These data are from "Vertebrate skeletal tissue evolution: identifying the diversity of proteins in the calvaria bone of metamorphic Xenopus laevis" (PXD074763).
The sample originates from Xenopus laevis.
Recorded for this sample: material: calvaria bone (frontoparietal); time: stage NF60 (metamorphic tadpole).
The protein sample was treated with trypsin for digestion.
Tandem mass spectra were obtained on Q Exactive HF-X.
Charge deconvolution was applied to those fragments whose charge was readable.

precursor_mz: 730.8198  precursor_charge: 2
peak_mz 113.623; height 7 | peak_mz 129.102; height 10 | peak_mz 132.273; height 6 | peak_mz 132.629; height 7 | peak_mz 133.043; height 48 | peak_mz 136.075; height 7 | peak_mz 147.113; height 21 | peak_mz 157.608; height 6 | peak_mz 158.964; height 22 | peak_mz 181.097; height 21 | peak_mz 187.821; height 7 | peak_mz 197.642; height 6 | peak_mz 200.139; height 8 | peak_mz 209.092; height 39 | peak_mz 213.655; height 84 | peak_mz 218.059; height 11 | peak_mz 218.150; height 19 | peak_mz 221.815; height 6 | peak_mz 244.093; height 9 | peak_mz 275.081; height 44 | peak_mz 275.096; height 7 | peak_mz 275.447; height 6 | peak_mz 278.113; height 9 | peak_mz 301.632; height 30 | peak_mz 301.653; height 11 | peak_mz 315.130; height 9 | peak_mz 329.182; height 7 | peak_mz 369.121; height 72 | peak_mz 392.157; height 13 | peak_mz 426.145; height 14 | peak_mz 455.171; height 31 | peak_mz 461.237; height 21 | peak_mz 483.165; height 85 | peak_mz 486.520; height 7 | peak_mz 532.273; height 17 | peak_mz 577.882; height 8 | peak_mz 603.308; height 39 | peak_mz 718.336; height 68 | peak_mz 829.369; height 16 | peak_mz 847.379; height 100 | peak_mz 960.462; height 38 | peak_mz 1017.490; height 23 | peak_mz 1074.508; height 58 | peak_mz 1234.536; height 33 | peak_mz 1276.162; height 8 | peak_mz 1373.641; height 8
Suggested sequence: EPC(cam)GGLEDAANEAK - 99%
PTMs: carbamidomethylation on C3; Theoretical neutral mass: 1459.6249 Da; Mass error: +0.1 ppm; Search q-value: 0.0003; Residues whose order the peaks leave open: E1-P2, N11-E12
Peaks accounted for: y1-H2O (129.102), C(cam) immonium (133.043), y1 (147.113), y2-H2O (200.139), b2-H2O (209.092), internal C(cam)G (218.059), y2 (218.150), internal NE (244.093), internal C(cam)GG (275.081), internal ANE (315.130), y3-H2O (329.182), b3-H2O (369.121), b4-H2O (426.145), y4 (461.237), b5-H2O (483.165), y5 (532.273), y6 (603.308), y7 (718.336), y8-H2O (829.369), y8 (847.379), y9 (960.462), y10 (1017.490), y11 (1074.508), y12 (1234.536)